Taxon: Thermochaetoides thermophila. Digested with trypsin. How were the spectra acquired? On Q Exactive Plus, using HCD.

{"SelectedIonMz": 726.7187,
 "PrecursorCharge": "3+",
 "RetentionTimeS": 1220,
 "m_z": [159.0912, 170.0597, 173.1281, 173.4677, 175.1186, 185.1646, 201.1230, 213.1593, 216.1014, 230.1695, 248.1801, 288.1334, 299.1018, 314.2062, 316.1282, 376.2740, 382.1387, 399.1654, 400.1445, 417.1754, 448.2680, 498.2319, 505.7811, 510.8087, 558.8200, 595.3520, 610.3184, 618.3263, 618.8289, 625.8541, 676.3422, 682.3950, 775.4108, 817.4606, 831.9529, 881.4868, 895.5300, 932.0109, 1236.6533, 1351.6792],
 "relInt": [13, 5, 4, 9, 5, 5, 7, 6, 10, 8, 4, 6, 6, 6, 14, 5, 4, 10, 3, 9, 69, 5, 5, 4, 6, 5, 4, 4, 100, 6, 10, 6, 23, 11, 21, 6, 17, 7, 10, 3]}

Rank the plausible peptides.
{"WETVLVVDPEDPEHK(+229.16)R": "very high"}

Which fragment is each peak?
618.8289 -> y8^2 | 448.2680 -> y5^2 | 775.4108 -> y11^2 | 831.9529 -> y12^2 | 895.5300 -> y5 | 316.1282 -> b2 | 159.0912 -> immonium W | 676.3422 -> y9^2 | 399.1654 -> b3-18 | 1236.6533 -> y8 | 417.1754 -> b3 | 230.1695 -> whole tag | 932.0109 -> y14^2 | 201.1230 -> internal TV | 288.1334 -> a2 | 314.2062 -> internal TVL | 881.4868 -> y13^2 | 213.1593 -> internal VL | 505.7811 -> y6^2 | 498.2319 -> b4-18 | 175.1186 -> y1 | 185.1646 -> internal VL-28 | 173.1281 -> internal TV-28 | 610.3184 -> y8-17^2 | 1351.6792 -> y9

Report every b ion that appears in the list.
b2 and b3.

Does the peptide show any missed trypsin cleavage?
1, namely after K15.

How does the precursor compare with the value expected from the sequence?
The computed m/z is 726.7179; the error is therefore +1.1 ppm.